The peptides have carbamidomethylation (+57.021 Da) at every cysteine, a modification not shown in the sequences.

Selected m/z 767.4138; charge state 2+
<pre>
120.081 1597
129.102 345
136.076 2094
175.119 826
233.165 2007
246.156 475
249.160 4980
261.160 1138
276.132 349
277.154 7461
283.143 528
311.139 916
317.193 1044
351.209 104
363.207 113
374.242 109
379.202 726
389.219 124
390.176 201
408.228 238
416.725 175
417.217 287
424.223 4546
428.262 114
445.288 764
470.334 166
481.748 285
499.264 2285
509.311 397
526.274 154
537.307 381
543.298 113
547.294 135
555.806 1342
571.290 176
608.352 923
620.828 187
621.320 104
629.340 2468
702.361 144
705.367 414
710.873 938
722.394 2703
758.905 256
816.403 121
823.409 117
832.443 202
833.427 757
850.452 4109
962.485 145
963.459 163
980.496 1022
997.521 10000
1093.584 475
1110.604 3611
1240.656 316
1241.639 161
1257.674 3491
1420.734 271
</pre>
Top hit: LYFIFQNYKAAR (confidence 0.99)
Elemental formula: C75H108N18O17 | Calculated monoisotopic mass: 1532.8140 Da | Mass error: -0.6 ppm | Backbone bonds with an ion: 11 of 11 | Order not fixed by the main ion series: none
Ion assignments: 997.52 [y8], 277.15 [b2], 249.16 [a2], 424.22 [b3], 850.45 [y7], 1110.60 [y9], 1257.67 [y10], 722.39 [y6], 629.34 [y10++], 499.26 [y8++], 136.08 [imm Y], 233.17 [int(FI-CO)], 120.08 [imm F], 555.81 [y9++], 261.16 [int(FI)], 317.19 [y3], 980.50 [y8-NH3], 710.87 [y11++], 608.35 [y5], 311.14 [int(YF)], 175.12 [y1], 445.29 [y4], 833.43 [y7-NH3], 283.14 [int(YF-CO)], 246.16 [y2], 1093.58 [y9-NH3], 705.37 [y6-NH3], 509.31 [a4], 537.31 [b4], 276.13 [int(FQ)], 1240.66 [y10-NH3], 417.22 [y7-NH3++], 1420.73 [y11], 758.91 [parent-NH3++], 408.23 [int(FIF)], 390.18 [int(FQN)], 620.83 [y10-NH3++], 571.29 [int(YFIF)], 702.36 [y11-NH3++], 547.29 [y9-NH3++], 389.22 [int(IFQ)], 428.26 [y4-NH3]

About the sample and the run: Sample conditions: run type: standard. For these spectra the fragmentation method was HCD. Origin: chemical peptide synthesis.